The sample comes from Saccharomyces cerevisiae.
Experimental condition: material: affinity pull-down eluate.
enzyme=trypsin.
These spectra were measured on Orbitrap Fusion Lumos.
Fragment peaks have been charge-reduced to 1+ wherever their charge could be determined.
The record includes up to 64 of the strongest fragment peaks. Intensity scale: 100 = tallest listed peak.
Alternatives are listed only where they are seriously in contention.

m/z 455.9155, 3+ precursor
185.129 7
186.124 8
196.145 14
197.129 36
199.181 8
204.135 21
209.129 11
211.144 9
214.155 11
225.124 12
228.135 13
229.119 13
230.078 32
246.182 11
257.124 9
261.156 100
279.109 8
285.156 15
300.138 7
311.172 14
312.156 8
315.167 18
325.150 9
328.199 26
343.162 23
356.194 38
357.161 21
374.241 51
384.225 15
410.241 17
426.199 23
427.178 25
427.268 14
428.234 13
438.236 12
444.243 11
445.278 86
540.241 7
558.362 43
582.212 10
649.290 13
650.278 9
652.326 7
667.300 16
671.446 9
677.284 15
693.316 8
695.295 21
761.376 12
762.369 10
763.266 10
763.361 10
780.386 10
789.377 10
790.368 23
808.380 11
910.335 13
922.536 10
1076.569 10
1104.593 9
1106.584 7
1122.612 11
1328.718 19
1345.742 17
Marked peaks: y2 +GK 204.135, y3 +G 261.156, y4 +I 374.241, y5 +A 445.278, y6 +I 558.362, y7 +L 671.446, b6 582.212, b7 +L 695.295, b8 +L 808.380, y2-18 186.124, y12-18 1106.584, b2-17 225.124, b3-18 311.172, b3-17 312.156, b7-18 677.284, b8-18 790.368, a2 214.155, a7 667.300, a8 780.386, int(GGL) 228.135
Top hit: QLSDGGLLIAIGGK with an aluminium ion in place of three protons (+23.958 Da); the site is not settled, probable
From protein: Acetyl-CoA carboxylase (ACC1, Q00955)
Residues: 657-670